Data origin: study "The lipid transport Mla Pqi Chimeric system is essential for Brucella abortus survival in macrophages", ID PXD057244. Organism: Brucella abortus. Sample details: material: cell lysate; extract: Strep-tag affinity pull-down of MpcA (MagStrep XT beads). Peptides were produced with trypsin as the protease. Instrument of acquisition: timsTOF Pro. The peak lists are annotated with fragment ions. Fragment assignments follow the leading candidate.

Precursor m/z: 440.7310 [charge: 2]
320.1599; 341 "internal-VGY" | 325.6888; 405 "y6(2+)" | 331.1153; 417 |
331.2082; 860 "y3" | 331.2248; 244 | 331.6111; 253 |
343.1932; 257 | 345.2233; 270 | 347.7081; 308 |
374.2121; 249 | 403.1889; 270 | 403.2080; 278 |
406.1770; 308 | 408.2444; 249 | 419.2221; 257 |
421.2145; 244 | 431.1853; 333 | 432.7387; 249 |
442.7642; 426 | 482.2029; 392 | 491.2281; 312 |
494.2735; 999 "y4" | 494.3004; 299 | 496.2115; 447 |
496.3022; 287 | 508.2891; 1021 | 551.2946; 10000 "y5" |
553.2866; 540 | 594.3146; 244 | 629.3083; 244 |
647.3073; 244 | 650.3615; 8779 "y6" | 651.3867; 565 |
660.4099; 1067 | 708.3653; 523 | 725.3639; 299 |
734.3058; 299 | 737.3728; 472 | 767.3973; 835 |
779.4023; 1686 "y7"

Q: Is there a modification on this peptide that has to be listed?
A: None to report.

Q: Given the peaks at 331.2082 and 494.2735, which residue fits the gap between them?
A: The interval measures 163.0653 and matches tyrosine (Y), residue mass 163.0633.

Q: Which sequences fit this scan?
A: TEVGYVGR
Estimated probability: 99%
Close rivals: none found

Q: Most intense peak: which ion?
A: The ion at m/z 551.2946 is y5, corresponding to the last 5 residues (GYVGR), charge 1+.

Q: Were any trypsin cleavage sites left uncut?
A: It has none.

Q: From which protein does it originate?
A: ATP-dependent protease ATPase subunit HslU (hslU, Q57AH9), residues 87 to 94.